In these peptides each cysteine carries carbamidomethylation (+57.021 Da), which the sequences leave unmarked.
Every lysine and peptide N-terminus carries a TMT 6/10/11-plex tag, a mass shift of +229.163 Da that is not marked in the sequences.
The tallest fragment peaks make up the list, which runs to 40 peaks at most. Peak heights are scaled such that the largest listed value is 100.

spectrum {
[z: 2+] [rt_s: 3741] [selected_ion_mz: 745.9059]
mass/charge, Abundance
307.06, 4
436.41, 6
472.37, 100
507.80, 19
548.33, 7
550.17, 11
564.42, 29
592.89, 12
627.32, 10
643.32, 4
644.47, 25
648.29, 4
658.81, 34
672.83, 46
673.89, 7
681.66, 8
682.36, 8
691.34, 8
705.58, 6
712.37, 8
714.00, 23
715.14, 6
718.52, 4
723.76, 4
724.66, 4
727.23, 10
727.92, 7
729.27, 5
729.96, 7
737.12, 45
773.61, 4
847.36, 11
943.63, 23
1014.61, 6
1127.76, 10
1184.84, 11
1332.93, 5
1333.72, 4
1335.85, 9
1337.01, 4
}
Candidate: GKPSDALGCQ
Assignment confidence: 0.99
Monoisotopic mass: 1489.7965 Da | Error: +0.5 ppm | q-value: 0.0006 | Protein: E3 ubiquitin-protein ligase HECTD1 (PAPYR_9172, A0ABQ8UEP8) | Residues: 633-642 | Precursor neutral mass: 1489.797 Da
Peak labels: 307.06 (y2 +CQ); 548.33 (y5 +ALG); 847.36 (y8 +PSD); 644.47 (b2 +GK); 943.63 (b5 +PSD); 472.37 (b5++); 1014.61 (b6 +A); 507.80 (b6++); 1127.76 (b7 +L); 564.42 (b7++); 1184.84 (b8 +G); 592.89 (b8++); 672.83 (b9++ +C); 724.66 (b3-NH3); 737.12 (prec-H2O++)

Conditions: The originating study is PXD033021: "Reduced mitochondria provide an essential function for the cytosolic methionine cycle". The biological source of the sample is Paratrimastix pyriformis. Sample details: material: cells; tmt channels: differential centrifugation subcellular fractions (LOPIT). Cleavage enzyme: trypsin. The mass spectrometer used was Orbitrap Fusion, with CID as the fragmentation method. Low-resolution MS/MS; allow 0.5 m/z on fragment masses.